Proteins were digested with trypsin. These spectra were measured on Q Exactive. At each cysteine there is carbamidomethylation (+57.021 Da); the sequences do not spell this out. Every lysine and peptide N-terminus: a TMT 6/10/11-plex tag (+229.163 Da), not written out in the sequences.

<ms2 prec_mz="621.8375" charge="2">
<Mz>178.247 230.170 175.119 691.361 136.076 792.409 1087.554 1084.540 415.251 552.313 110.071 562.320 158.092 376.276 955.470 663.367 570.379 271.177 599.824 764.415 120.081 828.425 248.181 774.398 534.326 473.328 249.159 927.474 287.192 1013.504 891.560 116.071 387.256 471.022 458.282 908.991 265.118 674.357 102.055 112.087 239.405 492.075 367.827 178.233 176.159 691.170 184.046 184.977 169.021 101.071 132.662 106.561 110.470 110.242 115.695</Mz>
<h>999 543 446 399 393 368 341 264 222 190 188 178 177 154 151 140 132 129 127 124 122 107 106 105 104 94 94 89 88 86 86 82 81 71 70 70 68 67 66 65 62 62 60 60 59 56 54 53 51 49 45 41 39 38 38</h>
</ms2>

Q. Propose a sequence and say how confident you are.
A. GQFETYLR [very strong]

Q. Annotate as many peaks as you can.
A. 101.071: immonium Q | 102.055: immonium E | 112.087: immonium R-NH3 | 120.081: immonium F | 136.076: immonium Y | 158.092: y1-NH3 | 175.119: y1 | 230.170: tag ion | 271.177: y2-NH3 | 287.192: b1 | 387.256: a2 | 415.251: b2 | 534.326: a3 | 552.313: y4 | 562.320: b3 | 663.367: a4 | 691.361: b4 | 764.415: a5 | 774.398: b5-H2O | 792.409: b5 | 828.425: y6 | 927.474: a6 | 955.470: b6

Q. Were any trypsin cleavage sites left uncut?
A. No missed cleavages.